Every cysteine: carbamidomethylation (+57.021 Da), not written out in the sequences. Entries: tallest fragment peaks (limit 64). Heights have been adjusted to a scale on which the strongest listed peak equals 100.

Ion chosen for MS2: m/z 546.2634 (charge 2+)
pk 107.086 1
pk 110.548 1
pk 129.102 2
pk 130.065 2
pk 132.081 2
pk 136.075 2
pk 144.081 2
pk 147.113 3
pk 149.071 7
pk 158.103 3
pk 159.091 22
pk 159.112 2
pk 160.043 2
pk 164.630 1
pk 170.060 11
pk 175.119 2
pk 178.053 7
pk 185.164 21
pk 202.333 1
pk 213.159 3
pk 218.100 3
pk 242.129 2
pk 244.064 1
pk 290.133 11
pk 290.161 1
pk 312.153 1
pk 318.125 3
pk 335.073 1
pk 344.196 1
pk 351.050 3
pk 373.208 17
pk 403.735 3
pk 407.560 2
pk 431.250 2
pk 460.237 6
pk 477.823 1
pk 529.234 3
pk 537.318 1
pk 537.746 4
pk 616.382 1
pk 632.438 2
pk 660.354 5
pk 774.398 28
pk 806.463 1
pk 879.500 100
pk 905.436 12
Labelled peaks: 129.102 y1-H2O | 147.113 y1 | 159.091 imm. W | 290.133 a2 | 318.125 b2 | 373.208 y3 | 460.237 y4 | 537.746 precursor-NH3++ | 660.354 y6 | 774.398 y7 | 905.436 y8
Interpretation: WMNSLSPEK (high)
Modified residues: none | Formula: C48H74N12O15S | Monoisotopic mass: 1090.5117 Da | Matched intensity: 36% | Cleavages seen: 6 of 8 | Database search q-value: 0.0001 | Protein match: Probable helicase with zinc finger domain (HELZ, P42694) | Protein positions: 243-251 | Taxon: Homo sapiens | Neutral mass: 1090.512 Da

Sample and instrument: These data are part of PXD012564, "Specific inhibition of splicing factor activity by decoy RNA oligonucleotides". The sample derives from Homo sapiens. Sample conditions: strain: HEK293; material: nuclear extract; extract: biotinylated RNA oligonucleotide pull-down. Proteins were proteolysed with trypsin. Which instrument? Q Exactive. Fragment m/z values are singly charged equivalents where a charge could be assigned, and as recorded otherwise.